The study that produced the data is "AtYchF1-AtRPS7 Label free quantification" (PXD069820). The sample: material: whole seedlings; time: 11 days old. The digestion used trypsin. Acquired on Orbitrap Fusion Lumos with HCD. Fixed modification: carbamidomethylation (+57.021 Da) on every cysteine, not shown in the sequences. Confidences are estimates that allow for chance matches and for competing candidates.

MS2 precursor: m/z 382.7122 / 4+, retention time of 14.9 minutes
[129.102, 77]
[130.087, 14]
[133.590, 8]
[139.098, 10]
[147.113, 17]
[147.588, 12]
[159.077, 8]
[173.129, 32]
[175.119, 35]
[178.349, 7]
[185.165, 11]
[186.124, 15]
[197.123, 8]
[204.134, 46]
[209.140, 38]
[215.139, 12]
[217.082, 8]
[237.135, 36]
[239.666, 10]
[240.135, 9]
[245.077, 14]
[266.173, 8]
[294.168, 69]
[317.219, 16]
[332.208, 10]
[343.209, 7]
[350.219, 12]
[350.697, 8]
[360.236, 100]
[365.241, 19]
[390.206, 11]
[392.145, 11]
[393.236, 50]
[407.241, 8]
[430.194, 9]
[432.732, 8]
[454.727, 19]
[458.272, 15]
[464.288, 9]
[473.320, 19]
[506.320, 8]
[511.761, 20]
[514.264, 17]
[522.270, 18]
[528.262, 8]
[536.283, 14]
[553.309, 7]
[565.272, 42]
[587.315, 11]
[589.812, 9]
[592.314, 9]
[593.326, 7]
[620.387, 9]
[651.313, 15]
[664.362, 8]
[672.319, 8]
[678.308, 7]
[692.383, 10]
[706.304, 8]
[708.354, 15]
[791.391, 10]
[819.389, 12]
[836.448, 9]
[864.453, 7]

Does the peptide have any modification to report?
No, none to report.

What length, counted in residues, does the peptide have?
A total of 13 residues.

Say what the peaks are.
147.113  y1
204.134  y2
317.219  y3
464.288  y4
593.326  y5
708.354  y6
836.448  y7
511.761  y9++
294.168  b2
147.588  b2++
393.236  b3
197.123  b3++
506.320  b4
692.383  b6
129.102  y1-H2O
130.087  y1-NH3
186.124  y2-H2O
266.173  a2
365.241  a3
350.219  internal-HVI
390.206  internal-EFI
392.145  internal-DEF
407.241  internal-HVIG
430.194  internal-GEKD

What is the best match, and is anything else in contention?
{"RHVIGEKDEFIGK": 0.99}